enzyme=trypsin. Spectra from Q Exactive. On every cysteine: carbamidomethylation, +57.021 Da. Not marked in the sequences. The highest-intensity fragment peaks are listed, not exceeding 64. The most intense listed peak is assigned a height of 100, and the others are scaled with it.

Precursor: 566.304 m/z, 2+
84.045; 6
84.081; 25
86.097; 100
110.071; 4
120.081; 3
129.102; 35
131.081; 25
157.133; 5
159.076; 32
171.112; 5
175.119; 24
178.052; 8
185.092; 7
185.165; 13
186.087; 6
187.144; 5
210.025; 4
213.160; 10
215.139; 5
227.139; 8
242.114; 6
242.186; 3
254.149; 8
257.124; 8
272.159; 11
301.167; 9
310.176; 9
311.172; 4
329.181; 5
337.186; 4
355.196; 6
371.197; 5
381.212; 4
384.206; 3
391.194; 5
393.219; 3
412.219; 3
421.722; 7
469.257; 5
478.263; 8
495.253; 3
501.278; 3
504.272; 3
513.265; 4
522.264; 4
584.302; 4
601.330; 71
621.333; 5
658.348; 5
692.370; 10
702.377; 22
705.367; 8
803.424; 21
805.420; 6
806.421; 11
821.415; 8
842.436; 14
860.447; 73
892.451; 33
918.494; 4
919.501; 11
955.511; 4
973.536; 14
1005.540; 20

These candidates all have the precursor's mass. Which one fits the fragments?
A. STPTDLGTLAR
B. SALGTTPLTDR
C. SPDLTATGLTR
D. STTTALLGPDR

Answer: B (SALGTTPLTDR).

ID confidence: very high
Fragment ions: 86.097 Imm-L/I, 131.081 a2, 159.076 b2, 171.112 int(LG), 175.119 y1, 187.144 int(LT-CO), 215.139 int(LT), 254.149 b3-H2O, 272.159 b3, 301.167 y5^2, 311.172 b4-H2O, 329.181 b4, 391.194 y3, 412.219 b5-H2O, 421.722 y8-H2O^2, 478.263 y9-H2O^2, 504.272 y4, 513.265 b6-H2O, 584.302 y5-NH3, 601.330 y5, 702.377 y6, 803.424 y7, 842.436 y8-H2O, 860.447 y8, 955.511 y9-H2O, 973.536 y9